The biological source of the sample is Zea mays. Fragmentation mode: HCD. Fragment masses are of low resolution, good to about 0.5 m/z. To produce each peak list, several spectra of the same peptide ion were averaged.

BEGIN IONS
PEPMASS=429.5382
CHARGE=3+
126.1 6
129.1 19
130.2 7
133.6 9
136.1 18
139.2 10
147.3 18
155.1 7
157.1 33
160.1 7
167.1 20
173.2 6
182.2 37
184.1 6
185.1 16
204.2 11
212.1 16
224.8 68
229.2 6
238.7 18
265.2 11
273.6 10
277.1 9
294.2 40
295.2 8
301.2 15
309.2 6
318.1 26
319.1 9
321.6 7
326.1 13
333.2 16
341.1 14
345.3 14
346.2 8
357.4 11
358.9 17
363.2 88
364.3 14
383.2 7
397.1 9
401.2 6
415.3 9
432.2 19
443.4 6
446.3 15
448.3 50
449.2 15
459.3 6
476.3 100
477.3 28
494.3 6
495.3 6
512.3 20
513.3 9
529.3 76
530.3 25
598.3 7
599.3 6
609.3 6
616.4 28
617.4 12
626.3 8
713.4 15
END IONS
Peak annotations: 204.2 y2; 318.1 y3; 432.2 y4; 529.3 y5; 265.2 y5²⁺; 616.4 y6; 713.4 y7; 357.4 y7²⁺; 294.2 b2; 224.8 b5³⁺; 415.3 y4-NH3; 512.3 y5-NH3; 598.3 y6-H2O; 448.3 y9-H3PO4²⁺; 363.2 b3-H3PO4; 182.2 b3-H3PO4²⁺; 238.7 b4-H3PO4²⁺; 129.1 a1 or y1-H2O; 476.3 b4-H3PO4 or b8-H2O²⁺; 397.1 prec-H3PO4³⁺; 364.3 b3-H3PO4 isotope; 513.3 y5-NH3 isotope; 530.3 y5 isotope; 617.4 y6 isotope
Proposed peptides: {"RHS[+79.9663]LPSPNNGK": 0.95}
Calculated monoisotopic mass: 1285.5928 Da
Explained intensity: 62%